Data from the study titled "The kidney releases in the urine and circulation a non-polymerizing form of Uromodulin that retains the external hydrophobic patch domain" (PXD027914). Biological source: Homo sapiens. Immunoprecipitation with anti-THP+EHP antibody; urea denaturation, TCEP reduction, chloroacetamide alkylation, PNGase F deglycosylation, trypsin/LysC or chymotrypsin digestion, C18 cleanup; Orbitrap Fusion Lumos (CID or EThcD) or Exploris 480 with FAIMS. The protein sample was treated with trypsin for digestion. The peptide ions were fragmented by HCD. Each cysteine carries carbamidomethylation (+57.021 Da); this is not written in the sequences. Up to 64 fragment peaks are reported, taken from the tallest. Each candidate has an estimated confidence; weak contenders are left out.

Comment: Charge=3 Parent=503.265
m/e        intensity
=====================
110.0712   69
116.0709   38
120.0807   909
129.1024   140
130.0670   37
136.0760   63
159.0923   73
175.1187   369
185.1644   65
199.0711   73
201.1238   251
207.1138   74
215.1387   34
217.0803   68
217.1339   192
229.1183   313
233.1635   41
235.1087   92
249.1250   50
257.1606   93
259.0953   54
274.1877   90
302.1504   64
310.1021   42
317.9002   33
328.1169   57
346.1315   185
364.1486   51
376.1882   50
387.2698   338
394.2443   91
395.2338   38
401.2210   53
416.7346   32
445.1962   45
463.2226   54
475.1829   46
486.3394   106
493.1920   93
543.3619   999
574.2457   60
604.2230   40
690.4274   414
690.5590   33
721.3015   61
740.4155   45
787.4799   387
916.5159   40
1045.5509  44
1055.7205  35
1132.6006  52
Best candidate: VEFSEEPFGVIVR
Assignment confidence: near certain
Mods: none
Monoisotopic mass: 1506.7718 Da
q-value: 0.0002
Neutral mass: 1506.773 Da
Cleavage: one end was not made by the enzyme
Residues whose order the peaks leave open: V1-E2
Labelled peaks:
543.3619 y5
120.0807 imm(F)
690.4274 y6
787.4799 y7
175.1187 y1
387.2698 y3
229.1183 b2
201.1238 a2
486.3394 y4
257.1606 y2-NH3
493.1920 internal EFSE
235.1087 internal FS
394.2443 y7²⁺
274.1877 y2
207.1138 internal FS-CO
199.0711 internal SE-H2O
217.0803 internal SE
302.1504 internal PFG
721.3015 b6
574.2457 b5-H2O
463.2226 b4
401.2210 internal PFGV
1132.6006 y10
364.1486 internal EFS
376.1882 b3
916.5159 y8